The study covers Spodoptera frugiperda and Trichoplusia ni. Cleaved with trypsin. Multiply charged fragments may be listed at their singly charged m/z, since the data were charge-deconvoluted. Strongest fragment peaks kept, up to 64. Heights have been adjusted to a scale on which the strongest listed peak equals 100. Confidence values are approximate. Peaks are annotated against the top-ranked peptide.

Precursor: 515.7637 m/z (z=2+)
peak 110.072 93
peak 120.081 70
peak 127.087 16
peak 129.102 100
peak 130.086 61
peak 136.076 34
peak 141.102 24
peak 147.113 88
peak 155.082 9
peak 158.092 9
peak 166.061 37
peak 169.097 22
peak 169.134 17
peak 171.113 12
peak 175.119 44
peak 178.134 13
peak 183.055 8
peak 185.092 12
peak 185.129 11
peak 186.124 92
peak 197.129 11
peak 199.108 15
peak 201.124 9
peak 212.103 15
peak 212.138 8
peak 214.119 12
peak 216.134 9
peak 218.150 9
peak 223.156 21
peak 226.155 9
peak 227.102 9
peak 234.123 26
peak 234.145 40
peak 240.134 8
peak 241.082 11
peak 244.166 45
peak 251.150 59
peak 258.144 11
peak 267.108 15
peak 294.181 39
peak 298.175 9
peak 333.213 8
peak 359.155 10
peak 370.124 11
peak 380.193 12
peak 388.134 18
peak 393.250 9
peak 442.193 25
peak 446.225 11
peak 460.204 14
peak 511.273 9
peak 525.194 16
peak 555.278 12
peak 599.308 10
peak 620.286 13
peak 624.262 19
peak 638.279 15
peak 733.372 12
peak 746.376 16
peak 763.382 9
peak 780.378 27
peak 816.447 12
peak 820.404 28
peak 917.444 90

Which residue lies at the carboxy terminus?
Lysine, written K.

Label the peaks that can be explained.
147.11 y1 +K, 294.18 y2 +F, 393.25 y3 +V, 780.38 y6 +EEE, 917.44 y7 +H, 251.15 b2 +LH, 380.19 b3 +E, 638.28 b5 +EE, 129.10 y1-H2O, 130.09 y1-NH3, 223.16 a2, 370.12 EEE-H2O internal, 388.13 EEE internal, 525.19 HEEE internal, 110.07 imm(H), 120.08 imm(F)

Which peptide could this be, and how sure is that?
  LHEEEVFK (confident, 99%)

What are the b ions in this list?
b2, b3 and b5.